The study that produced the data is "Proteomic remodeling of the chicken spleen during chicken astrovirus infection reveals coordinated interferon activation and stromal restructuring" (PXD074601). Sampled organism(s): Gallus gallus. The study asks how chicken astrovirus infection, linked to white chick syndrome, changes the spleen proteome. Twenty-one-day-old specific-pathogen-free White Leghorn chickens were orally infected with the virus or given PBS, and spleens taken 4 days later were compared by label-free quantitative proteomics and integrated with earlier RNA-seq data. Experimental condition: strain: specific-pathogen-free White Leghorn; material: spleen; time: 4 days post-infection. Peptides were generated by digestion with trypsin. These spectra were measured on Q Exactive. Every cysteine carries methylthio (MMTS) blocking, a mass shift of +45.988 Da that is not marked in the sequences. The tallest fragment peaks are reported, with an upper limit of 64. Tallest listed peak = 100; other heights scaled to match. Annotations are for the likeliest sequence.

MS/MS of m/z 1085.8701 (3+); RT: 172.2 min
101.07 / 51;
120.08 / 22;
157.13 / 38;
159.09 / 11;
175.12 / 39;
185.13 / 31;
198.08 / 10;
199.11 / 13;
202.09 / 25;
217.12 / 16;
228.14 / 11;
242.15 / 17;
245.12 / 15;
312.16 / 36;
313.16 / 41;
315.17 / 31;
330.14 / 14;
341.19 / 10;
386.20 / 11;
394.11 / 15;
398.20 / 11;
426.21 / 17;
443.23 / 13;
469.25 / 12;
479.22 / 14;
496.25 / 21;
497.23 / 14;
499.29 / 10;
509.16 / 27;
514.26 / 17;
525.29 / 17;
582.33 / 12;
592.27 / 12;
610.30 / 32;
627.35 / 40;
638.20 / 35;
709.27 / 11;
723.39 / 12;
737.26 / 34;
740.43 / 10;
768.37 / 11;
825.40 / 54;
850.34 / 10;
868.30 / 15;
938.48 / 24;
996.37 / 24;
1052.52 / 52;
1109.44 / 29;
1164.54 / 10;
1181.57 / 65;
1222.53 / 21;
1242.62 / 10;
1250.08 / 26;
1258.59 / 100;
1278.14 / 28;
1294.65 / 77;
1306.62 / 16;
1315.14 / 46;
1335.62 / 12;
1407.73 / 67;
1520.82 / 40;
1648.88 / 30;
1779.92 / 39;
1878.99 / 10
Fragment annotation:
* 175.12 = y1
* 525.29 = y4
* 768.37 = y6
* 825.40 = y7
* 938.48 = y8
* 1052.52 = y9
* 1181.57 = y10
* 1294.65 = y11
* 1407.73 = y12
* 1520.82 = y13
* 1648.88 = y14
* 1779.92 = y15
* 1878.99 = y16
* 1258.59 = y21++
* 1315.14 = y22++
* 185.13 = b2
* 514.26 = b5
* 627.35 = b6
* 740.43 = b7
* 1164.54 = y10-NH3
* 1250.08 = y21-NH3++
* 1306.62 = y22-NH3++
* 496.25 = b5-H2O
* 497.23 = b5-NH3
* 157.13 = a2
* 228.14 = internal-NI
* 242.15 = internal-LQ
* 330.14 = internal-QSN
* 443.23 = internal-LQSN
* 509.16 = internal-PFCD
* 638.20 = internal-PFCDE
* 737.26 = internal-PFCDEV
* 101.07 = immonium Q
* 120.08 = immonium F
Best match: ALQSNILPFCDEVMQLLLENLGNENVHR
Chance of being right: 99%
Runners-up: nothing close
PTMs: only the fixed ones
Molecular formula: C140H227N39O44S3
Calculated monoisotopic mass: 3254.5886 Da
Precursor error: -0.0 ppm
Explained intensity: 68%
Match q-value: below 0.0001
Protein match: Karyopherin subunit beta 1 (KPNB1, A0A8V0ZPQ5)
Protein positions: 680-707
Order not fixed by the main ion series: A1-L2, Q3-N5, P8-E12, N23-E24, N25-H27